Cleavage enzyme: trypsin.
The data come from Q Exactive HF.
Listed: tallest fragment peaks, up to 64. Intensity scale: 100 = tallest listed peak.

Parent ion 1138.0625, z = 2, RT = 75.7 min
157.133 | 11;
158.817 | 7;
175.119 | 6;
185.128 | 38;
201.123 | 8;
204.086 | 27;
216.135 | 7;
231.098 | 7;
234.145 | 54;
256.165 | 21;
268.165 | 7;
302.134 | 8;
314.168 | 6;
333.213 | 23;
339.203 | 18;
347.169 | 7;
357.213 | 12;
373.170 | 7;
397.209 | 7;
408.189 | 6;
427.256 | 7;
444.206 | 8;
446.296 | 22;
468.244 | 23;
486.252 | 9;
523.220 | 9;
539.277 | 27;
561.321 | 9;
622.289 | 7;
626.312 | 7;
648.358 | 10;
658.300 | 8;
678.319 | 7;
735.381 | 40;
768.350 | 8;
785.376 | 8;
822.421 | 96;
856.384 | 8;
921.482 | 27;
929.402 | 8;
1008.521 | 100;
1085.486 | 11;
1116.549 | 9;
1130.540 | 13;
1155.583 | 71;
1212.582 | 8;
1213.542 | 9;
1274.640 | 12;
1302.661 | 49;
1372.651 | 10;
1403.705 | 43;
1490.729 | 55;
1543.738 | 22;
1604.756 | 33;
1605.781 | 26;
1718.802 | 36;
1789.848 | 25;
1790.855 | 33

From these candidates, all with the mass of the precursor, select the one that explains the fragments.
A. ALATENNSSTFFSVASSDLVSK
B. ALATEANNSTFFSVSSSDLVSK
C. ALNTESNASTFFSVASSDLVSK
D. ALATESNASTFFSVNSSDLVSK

Option B. Matches among the b and y ions: 11 for A, 21 for B, 7 for C and 11 for D.

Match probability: 0.99
Fragment ions: 157.133 a2, 185.128 b2, 216.135 y2-H2O, 231.098 internal-TE, 234.145 y2, 256.165 b3, 302.134 internal-ATE, 333.213 y3, 339.203 b4-H2O, 357.213 b4, 373.170 internal-ATEA, 446.296 y4, 468.244 b5-H2O, 486.252 b5, 539.277 b6-H2O, 561.321 y5, 648.358 y6, 735.381 y7, 768.350 b8-NH3, 785.376 b8, 822.421 y8, 921.482 y9, 1008.521 y10, 1155.583 y11, 1302.661 y12, 1403.705 y13, 1490.729 y14, 1604.756 y15, 1718.802 y16, 1789.848 y17, 1790.855 y17 isotope